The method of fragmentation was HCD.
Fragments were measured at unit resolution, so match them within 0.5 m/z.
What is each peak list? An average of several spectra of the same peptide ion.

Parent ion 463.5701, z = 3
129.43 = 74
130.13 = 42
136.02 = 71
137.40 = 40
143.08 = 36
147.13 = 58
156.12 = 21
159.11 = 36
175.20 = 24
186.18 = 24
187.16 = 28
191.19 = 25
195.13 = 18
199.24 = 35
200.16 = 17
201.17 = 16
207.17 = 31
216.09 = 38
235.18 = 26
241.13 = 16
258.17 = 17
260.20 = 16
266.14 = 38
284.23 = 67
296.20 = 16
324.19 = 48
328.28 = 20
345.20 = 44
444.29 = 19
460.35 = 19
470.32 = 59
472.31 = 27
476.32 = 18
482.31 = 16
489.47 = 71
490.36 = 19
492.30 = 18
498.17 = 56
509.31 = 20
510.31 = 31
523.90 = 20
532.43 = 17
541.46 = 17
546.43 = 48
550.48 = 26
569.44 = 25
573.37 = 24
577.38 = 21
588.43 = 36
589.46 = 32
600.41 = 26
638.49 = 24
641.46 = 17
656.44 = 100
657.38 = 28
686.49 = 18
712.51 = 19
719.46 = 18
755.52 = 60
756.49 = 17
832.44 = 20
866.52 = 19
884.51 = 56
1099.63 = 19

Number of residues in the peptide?
12 residues in total.

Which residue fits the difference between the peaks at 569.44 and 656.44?
The step is 87.00; serine (S) has residue mass 87.03 and matches it.

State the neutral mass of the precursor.
The expression (m/z − 1.00728) × 3 evaluates to 1387.688 Da.

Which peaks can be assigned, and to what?
* 143.08 = b2+
* 147.13 = y1+
* 159.11 = W immonium
* 266.14 = y2-H2O+
* 284.23 = y2+
* 460.35 = b9++
* 470.32 = y3+
* 541.46 = y9-H2O++
* 550.48 = y9++
* 569.44 = y4+
* 638.49 = y5-H2O+
* 656.44 = y5+
* 657.38 = y5+ iso1
* 755.52 = y6+
* 756.49 = y6+ iso1
* 866.52 = y7-H2O+
* 884.51 = y7+
* 1099.63 = y9+

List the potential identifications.
1. AAFSQEVSVWHK (prob. 99%)

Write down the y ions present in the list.
y1, y2, y3, y4, y5, y6, y7 and y9.

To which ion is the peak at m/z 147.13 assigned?
The m/z 147.13 peak is y1+, meaning the last residue (K), charge 1+.

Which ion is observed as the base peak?
At m/z 656.44: y5+, corresponding to the last 5 residues (SVWHK), charge 1+.

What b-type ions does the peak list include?
b2 and b9.